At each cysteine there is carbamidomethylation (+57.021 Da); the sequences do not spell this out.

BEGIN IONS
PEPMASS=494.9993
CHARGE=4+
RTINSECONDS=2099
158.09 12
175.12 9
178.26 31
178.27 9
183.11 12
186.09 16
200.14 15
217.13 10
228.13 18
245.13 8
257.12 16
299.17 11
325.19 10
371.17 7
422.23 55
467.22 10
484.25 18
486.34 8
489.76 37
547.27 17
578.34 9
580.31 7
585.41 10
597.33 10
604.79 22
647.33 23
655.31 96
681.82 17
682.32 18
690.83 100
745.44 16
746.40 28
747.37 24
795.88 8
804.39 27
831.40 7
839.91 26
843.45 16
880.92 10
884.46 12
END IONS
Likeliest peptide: INAANIATDDERDKFAGR (0.99)
Formula: C82H133N27O30; Calculated monoisotopic mass: 1975.9712 Da; Share of listed intensity explained: 68%; Protein: Sodium/potassium-transporting ATPase subunit beta (ATP1B2, A0A096P2R7)
Ions assigned:
158.09: y1-NH3
175.12: y1
186.09: NA internal
200.14: a2
228.13: b2
257.12: NAA internal
299.17: b3
371.17: NAAN internal
467.22: b5-NH3
484.25: b5
489.76: y8++
547.27: y9++
578.34: y5
580.31: b6-NH3
597.33: b6
604.79: y10++
655.31: y11++
681.82: y12-H2O++
682.32: y12-H2O++ isotope
690.83: y12++
747.37: y13++
795.88: y14-NH3++
804.39: y14++
831.40: y15-NH3++
839.91: y15++

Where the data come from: Recorded for this sample: organism: Papio (baboon). Digested with trypsin. Peptides were fragmented with HCD and the spectra were recorded on Orbitrap Fusion Lumos.